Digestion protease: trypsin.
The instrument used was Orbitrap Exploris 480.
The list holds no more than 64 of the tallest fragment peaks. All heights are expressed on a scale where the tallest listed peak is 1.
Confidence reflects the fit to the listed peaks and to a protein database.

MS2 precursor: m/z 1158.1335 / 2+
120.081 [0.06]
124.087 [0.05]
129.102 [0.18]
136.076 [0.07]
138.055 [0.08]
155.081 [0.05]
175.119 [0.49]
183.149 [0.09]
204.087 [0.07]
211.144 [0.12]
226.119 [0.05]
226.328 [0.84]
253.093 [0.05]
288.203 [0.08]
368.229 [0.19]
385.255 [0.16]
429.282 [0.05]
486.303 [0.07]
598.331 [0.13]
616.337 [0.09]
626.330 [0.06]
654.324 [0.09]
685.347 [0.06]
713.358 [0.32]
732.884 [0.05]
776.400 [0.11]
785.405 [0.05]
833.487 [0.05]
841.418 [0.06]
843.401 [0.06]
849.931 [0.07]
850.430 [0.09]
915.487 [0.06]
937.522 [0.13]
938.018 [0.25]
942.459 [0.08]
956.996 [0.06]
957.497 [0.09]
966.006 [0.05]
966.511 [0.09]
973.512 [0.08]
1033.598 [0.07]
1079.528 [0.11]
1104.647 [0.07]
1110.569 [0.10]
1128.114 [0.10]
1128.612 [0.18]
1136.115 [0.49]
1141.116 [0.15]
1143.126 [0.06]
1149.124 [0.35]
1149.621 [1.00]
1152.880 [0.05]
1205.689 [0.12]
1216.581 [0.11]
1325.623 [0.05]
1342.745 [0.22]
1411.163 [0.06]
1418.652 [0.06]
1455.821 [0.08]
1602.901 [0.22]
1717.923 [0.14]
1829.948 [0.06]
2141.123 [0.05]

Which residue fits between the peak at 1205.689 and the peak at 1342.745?
The difference is 137.056, which corresponds to histidine (H), residue mass 137.059.

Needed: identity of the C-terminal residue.
R, that is, arginine.

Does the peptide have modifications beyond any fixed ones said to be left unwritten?
No.

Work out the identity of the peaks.
120.081: Imm-F, 175.119: y1, 183.149: PL-CO internal, 211.144: PL internal, 288.203: y2, 368.229: y3-NH3, 385.255: y3, 486.303: y4, 598.331: b6, 685.347: b13²⁺, 713.358: b7, 732.884: b14-H2O²⁺, 776.400: b15-H2O²⁺, 785.405: b15²⁺, 833.487: y7, 843.401: b8-NH3, 849.931: b16-H2O²⁺, 850.430: b16-NH3²⁺, 915.487: b17²⁺, 937.522: y16²⁺, 938.018: y16²⁺+i, 956.996: b18-H2O²⁺, 957.497: b18-NH3²⁺, 966.006: b18²⁺, 966.511: b18²⁺+i, 973.512: b9, 1033.598: y9, 1104.647: y10, 1110.569: b10, 1149.124: p-H2O²⁺, 1149.621: p-NH3²⁺, 1205.689: y11, 1342.745: y12, 1455.821: y13, 1602.901: y14, 1717.923: y15, 1829.948: b17, 2141.123: b20

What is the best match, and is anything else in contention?
LGAAERDFIHTASLSFLTPLR
Estimated confidence: confident